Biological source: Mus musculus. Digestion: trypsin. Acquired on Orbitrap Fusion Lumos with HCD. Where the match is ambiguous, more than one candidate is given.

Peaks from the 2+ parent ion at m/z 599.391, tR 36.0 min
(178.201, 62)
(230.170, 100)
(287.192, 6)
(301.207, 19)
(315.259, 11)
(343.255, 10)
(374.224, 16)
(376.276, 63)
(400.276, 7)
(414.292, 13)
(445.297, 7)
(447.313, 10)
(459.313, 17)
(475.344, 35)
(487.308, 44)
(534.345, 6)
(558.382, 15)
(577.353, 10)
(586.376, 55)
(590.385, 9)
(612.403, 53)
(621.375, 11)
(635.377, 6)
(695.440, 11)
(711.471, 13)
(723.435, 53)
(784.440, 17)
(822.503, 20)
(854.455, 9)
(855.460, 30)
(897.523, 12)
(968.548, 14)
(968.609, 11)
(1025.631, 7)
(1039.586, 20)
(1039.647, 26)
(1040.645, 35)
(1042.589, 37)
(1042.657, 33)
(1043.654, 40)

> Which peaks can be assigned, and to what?
- intact tag, 230.170
- y1, 376.276
- b4, 586.376
- y3, 612.403
- b5, 723.435
- b3, 487.308
- y2, 475.344
- b6, 822.503
- a3, 459.313
- b2, 374.224
- a4, 558.382
- y4, 711.471
- a5, 695.440
- p-H2O(2+), 590.385
- b1, 287.192

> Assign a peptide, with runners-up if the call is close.
(+229.16)-GSLVHVK(+229.16)
Confidence: 0.99

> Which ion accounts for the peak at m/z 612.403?
Ion: y3. m/z: 612.403. Corresponds to the last 3 residues (HVK), charge 1+.

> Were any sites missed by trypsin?
The peptide contains none.

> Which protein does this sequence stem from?
Pyrethroid hydrolase Ces2e (Ces2e, Q8BK48), residues 43 to 49 (shared; other genes: 1).